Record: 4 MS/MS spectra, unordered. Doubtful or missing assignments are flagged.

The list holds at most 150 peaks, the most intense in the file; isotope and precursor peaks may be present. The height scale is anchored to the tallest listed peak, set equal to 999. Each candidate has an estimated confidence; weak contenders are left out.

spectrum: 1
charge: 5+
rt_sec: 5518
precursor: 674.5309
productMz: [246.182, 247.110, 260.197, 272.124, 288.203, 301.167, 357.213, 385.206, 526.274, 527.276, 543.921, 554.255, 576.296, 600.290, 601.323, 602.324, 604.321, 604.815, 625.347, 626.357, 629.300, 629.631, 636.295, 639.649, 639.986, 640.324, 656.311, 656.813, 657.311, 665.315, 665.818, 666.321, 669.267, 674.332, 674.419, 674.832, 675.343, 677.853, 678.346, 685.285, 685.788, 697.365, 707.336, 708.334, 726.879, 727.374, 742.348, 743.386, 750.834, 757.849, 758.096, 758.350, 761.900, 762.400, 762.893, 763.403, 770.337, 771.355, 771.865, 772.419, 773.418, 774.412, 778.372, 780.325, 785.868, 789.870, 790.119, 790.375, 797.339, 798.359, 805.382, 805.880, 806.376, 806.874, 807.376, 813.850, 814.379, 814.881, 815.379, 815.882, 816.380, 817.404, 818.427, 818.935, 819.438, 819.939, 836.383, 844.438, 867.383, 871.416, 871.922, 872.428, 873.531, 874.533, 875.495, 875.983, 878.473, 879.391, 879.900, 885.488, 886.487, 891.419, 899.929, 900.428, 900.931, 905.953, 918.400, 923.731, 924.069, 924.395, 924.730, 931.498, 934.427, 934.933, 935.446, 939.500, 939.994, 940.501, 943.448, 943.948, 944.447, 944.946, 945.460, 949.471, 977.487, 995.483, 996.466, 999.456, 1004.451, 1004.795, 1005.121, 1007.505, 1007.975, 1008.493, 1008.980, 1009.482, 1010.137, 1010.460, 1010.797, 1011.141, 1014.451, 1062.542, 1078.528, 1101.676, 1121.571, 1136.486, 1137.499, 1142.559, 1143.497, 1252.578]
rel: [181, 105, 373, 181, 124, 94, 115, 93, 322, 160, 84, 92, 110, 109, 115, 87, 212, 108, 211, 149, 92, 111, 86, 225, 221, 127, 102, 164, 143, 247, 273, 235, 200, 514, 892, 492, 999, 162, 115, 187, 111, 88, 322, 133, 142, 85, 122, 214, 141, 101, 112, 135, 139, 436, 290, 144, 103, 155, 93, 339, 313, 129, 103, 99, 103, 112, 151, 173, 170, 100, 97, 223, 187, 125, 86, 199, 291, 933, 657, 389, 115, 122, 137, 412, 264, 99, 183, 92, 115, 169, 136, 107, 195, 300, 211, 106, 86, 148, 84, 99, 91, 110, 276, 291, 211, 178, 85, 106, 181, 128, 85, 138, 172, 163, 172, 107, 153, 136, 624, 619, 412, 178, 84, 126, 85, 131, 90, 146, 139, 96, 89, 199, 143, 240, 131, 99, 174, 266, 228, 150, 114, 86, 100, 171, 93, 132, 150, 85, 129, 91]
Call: no peptide assigned

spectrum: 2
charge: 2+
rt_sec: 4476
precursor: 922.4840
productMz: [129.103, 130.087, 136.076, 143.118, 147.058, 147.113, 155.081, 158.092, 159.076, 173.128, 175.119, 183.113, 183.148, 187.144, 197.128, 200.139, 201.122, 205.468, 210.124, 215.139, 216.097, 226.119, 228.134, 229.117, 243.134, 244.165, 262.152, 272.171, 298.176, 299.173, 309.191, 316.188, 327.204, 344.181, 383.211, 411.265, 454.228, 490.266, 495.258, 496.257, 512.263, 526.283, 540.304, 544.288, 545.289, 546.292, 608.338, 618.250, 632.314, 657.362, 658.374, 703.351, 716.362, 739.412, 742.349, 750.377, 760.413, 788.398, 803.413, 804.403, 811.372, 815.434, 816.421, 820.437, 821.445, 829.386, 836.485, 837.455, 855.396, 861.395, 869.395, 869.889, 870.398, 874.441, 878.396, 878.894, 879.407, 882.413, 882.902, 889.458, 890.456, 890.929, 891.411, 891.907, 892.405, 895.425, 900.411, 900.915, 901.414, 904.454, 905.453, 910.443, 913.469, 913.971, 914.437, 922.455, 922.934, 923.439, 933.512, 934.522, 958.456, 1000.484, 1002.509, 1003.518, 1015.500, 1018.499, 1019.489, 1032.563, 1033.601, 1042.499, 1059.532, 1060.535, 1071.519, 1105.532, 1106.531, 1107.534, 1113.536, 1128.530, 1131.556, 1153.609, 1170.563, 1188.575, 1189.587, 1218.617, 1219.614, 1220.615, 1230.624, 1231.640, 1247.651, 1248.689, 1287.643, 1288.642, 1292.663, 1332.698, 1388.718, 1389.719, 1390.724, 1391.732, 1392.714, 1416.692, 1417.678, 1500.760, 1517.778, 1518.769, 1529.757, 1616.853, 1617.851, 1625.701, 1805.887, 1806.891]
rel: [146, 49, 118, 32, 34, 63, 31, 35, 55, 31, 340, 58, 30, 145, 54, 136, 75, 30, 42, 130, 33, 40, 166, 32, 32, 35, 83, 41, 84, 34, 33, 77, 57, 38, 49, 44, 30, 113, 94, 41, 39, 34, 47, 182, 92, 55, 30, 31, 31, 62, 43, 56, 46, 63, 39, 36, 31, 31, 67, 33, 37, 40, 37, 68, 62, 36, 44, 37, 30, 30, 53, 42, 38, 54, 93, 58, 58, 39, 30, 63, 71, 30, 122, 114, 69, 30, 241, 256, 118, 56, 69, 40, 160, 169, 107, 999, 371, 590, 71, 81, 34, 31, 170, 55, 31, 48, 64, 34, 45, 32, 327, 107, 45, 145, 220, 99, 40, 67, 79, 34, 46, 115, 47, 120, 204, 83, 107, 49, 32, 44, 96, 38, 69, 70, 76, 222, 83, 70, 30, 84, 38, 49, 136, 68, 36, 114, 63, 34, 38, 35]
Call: QVVQ[Deamidated]GLLSETYLEAHR [likely]
What each peak is: 136.076 = immonium Y, 158.092 = y(1)-NH3, 175.119 = y(1), 200.139 = a(2), 210.124 = b(2)-H2O, 228.134 = b(2), 309.191 = b(3)-H2O, 327.204 = b(3), 383.211 = y(3), 495.258 = b(5)-H2O, 496.257 = b(5)-H2O+i, 512.263 = y(4), 608.338 = b(6)-H2O, 750.377 = y(13)-H2O(2+), 788.398 = y(6), 889.458 = y(7), 890.456 = y(7)+i, 913.469 = parent-H2O(2+), 913.971 = parent-H2O(2+)+i, 1000.484 = y(8)-H2O, 1018.499 = y(8), 1105.532 = y(9), 1218.617 = y(10), 1219.614 = b(11), 1220.615 = b(11)+i, 1332.698 = b(12), 1388.718 = y(12), 1500.760 = y(13)-NH3, 1517.778 = y(13), 1518.769 = y(13)+i, 1616.853 = y(14), 1617.851 = y(14)+i

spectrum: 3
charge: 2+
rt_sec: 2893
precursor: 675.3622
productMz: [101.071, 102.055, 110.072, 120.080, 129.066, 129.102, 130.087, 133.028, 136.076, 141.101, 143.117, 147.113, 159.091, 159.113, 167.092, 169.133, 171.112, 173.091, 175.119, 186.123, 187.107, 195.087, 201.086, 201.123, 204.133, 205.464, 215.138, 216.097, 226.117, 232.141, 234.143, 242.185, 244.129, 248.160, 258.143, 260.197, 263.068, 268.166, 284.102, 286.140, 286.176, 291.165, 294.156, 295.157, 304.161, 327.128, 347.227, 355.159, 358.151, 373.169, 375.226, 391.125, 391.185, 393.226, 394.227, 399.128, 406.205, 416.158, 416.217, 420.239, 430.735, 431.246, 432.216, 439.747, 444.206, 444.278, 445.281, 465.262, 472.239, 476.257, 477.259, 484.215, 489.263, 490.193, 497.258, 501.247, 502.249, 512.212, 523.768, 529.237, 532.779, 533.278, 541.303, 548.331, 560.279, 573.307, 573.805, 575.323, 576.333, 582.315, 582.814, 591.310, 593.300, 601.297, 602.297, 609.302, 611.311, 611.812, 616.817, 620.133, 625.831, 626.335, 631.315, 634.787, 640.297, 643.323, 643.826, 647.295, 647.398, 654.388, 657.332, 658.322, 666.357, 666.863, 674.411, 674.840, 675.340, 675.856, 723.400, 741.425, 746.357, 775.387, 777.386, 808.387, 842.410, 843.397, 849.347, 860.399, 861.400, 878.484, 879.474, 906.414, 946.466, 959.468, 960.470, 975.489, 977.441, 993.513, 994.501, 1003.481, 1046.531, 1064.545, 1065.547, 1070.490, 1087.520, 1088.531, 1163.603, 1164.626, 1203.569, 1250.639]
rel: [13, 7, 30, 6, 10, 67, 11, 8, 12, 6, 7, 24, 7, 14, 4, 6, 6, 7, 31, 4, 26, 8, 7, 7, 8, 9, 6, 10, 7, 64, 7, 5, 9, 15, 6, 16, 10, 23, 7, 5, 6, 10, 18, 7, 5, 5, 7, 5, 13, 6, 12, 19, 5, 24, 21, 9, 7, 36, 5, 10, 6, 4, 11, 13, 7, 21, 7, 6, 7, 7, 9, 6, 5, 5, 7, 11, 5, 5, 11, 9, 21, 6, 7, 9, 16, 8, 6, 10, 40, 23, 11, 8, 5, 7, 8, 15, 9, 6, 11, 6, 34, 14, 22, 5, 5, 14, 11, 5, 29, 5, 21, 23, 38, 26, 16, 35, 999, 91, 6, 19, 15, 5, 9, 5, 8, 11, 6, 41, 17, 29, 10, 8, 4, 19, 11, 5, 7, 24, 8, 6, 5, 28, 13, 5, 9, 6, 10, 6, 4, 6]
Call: VSVADHSLH[Carbamidomethyl]LSK [very likely]
What each peak is: 110.072 = immonium H, 129.102 = y(1)-H2O, 130.087 = y(1)-NH3, 147.113 = y(1), 159.113 = a(2), 187.107 = b(2), 234.143 = y(2), 258.143 = int(SVA), 268.166 = b(3)-H2O, 286.140 = int(VAD), 286.176 = b(3), 347.227 = y(3), 373.169 = int(SVAD), 430.735 = y(7)-H2O(2+), 439.747 = y(7)(2+), 472.239 = b(5), 497.258 = y(8)(2+), 523.768 = y(9)-H2O(2+), 532.779 = y(9)(2+), 533.278 = y(9)(2+)+i, 541.303 = y(4), 573.307 = y(10)-H2O(2+), 573.805 = y(10)-H2O(2+)+i, 582.315 = y(10)(2+), 582.814 = y(10)(2+)+i, 593.300 = b(11)-H2O(2+), 602.297 = b(11)(2+), 609.302 = b(6), 616.817 = y(11)-H2O(2+), 625.831 = y(11)(2+), 626.335 = y(11)(2+)+i, 654.388 = y(5), 666.357 = parent-H2O(2+), 666.863 = parent-H2O(2+)+i, 723.400 = y(6)-H2O, 741.425 = y(6), 878.484 = y(7), 975.489 = y(8)-H2O, 993.513 = y(8), 1003.481 = b(9), 1046.531 = y(9)-H2O, 1064.545 = y(9), 1065.547 = y(9)+i, 1163.603 = y(10), 1250.639 = y(11)

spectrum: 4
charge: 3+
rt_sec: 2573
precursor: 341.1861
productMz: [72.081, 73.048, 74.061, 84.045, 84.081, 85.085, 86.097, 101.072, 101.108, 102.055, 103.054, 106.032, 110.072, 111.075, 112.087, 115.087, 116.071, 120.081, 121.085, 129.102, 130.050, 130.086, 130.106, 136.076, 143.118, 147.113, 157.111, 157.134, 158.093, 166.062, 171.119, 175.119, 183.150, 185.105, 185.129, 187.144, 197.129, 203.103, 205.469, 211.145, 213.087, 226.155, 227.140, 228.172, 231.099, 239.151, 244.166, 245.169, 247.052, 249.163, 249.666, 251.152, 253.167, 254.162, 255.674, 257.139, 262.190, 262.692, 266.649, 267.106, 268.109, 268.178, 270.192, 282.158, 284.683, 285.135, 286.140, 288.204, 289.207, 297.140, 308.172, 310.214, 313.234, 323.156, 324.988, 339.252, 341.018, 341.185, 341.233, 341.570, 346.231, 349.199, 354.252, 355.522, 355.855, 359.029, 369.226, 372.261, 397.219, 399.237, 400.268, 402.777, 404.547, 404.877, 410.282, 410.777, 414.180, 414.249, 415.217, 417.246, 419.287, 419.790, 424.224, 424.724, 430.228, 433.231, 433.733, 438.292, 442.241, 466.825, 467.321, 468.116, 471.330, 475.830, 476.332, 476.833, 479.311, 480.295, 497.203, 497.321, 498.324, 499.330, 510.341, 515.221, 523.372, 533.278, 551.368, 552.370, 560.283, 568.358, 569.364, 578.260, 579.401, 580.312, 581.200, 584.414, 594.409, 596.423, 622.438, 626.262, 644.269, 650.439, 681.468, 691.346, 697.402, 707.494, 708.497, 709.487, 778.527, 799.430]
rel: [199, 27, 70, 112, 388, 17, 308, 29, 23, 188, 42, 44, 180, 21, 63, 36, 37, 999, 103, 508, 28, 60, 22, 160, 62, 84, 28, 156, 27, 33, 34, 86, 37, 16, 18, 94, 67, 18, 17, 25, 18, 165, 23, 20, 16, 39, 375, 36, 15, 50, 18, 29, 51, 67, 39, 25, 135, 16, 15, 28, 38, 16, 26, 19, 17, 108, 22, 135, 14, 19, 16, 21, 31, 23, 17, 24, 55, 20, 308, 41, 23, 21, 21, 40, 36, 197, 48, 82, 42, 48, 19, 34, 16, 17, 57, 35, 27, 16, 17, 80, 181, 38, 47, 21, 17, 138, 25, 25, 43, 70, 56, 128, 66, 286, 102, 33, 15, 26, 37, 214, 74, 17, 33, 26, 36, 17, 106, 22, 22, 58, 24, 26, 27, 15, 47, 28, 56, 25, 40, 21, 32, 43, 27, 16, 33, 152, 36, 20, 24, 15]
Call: VRE[Carbamidomethyl]YELR [long shot] or [Carbamidomethyl]-VREYELR [long shot]
What each peak is under the best match: 72.081 = immonium V, 84.045 = immonium E-H2O, 86.097 = immonium L/I, 102.055 = immonium E, 112.087 = immonium R-NH3, 120.081 = b(2)-NH3(2+), 136.076 = immonium Y, 158.093 = y(1)-NH3, 175.119 = y(1), 239.151 = b(2)-NH3, 270.192 = y(2)-H2O, 288.204 = y(2), 289.207 = y(2)+i, 341.185 = parent(3+), 399.237 = y(3)-H2O, 414.249 = a(3), 415.217 = b(6)-H2O(2+), 417.246 = y(3), 424.224 = b(6)(2+), 424.724 = b(6)(2+)+i, 442.241 = b(3), 580.312 = y(4)

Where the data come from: The sample comes from Homo sapiens. Conditions of this sample: material: cells; extract: anti-Flag immunoprecipitation. The proteins underwent trypsin digestion. Note that the data were acquired on Q Exactive HF with HCD fragmentation.